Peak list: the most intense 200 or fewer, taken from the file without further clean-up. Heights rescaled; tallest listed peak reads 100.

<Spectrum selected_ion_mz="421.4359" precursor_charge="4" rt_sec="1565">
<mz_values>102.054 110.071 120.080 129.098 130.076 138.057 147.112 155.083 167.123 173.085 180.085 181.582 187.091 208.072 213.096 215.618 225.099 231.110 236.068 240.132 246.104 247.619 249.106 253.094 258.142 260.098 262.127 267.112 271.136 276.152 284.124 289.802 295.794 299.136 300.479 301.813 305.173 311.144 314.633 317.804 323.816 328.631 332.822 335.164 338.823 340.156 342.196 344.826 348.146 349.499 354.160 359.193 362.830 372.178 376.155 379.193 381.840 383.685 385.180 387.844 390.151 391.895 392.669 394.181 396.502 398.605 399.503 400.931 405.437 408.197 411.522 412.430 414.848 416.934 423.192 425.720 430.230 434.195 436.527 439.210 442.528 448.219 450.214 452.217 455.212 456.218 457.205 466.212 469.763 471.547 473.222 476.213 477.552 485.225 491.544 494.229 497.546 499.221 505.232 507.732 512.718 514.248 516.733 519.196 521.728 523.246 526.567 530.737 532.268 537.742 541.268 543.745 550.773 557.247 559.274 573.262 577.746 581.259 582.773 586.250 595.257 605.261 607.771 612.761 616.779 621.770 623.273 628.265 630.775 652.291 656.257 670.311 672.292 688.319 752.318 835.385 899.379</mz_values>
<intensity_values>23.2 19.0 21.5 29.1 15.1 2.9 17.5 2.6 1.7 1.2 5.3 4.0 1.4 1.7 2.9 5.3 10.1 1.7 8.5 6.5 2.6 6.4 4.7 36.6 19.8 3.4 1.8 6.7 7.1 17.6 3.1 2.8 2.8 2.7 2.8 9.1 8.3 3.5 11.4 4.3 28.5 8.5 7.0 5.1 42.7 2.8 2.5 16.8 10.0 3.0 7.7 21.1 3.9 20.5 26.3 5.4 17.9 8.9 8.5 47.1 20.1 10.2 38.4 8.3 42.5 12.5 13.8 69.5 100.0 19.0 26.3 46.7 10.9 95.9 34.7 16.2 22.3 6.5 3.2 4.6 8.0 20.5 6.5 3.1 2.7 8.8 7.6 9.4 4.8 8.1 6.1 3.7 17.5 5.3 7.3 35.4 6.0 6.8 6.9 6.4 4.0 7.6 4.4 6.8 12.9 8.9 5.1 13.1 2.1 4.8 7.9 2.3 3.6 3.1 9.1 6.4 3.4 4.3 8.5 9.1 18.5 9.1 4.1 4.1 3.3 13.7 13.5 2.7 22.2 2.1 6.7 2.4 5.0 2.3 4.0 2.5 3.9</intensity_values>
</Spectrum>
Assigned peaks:
147.112	y1 +K
276.152	y2 +E
423.192	y3 +M[+15.9949]
494.229	y4 +A
247.619	y4²⁺
623.273	y5 +E
752.318	y6 +E
899.379	y7 +F
514.248	y8²⁺ +K
582.773	y9²⁺ +H
477.552	y11³⁺ +HE
253.094	b2 +DH
390.151	b3 +H
519.196	b4 +E
260.098	b4²⁺
656.257	b5 +H
328.631	b5²⁺
466.212	b7²⁺ +KF
311.144	b7³⁺
530.737	b8²⁺ +E
354.160	b8³⁺
595.257	b9²⁺ +E
630.775	b10²⁺ +A
258.142	y2-H2O
359.193	y3-CH4SO
430.230	y4-CH4SO
476.213	y4-H2O
215.618	y4-CH4SO²⁺
559.274	y5-CH4SO
605.261	y5-H2O
688.319	y6-CH4SO
835.385	y7-CH4SO
505.232	y8-H2O²⁺
550.773	y9-CH4SO²⁺
457.205	b7-H2O²⁺
521.728	b8-H2O²⁺
586.250	b9-H2O²⁺
621.770	b10-H2O²⁺
225.099	a2
405.437	p-CH4SO⁴⁺
416.934	p-H2O⁴⁺
532.268	internal HEHK
102.054	immonium E
110.071	immonium H
120.080	immonium F
Best hit: DHHEHKFEEAM[+15.9949]EK
How sure: secure, 99%
Modified residues: oxidation on M11; Molecular formula: C71H103N21O25S; Matched intensity: 45%; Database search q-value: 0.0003; Protein's organism: Heligmosomoides polygyrus; Observed mass: 1681.714 Da; Order not shown by the fragments: D1-H2

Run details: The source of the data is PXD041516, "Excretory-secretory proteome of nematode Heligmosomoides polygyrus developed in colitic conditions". Organism of origin: Heligmosomoides polygyrus bakeri. Experimental condition: material: excretory-secretory products; time: L4 stage (6 days post infection). Protease used: trypsin. Instrument used: LTQ Orbitrap Elite.